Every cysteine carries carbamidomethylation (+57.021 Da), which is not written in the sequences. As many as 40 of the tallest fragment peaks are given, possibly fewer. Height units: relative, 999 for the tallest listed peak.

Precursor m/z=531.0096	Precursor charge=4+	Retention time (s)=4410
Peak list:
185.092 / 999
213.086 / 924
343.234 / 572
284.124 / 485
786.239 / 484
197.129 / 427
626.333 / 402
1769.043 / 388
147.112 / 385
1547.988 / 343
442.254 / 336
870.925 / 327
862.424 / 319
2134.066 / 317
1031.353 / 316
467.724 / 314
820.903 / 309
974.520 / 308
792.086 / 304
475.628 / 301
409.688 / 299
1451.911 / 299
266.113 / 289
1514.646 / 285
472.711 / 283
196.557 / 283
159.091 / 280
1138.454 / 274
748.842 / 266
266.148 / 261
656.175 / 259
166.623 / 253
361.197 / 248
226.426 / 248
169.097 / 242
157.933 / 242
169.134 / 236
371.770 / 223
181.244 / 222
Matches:
1. DPAPTSWDWRDHGAVSPVK - 0.90
Modified residues: none; Formula: C95H137N27O29; Calculated mass: 2120.0076 Da; Intensity explained: 36%; Cleavages seen: 6 of 18; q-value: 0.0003; Species: Sparus aurata
Annotated peaks: 147.112 [y1] | 343.234 [y3] | 626.333 [y11^2+] | 870.925 [y15^2+] | 213.086 [b2] | 284.124 [b3] | 266.113 [b3-H2O] | 185.092 [a2] | 266.148 [PAP internal] | 159.091 [immonium W]

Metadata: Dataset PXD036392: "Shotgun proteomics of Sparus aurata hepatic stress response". The specimen is from Sparus aurata. Conditions of this sample: material: liver; trial: net handling; time: 45 days. The digesting enzyme was trypsin. MS/MS acquired on Q Exactive.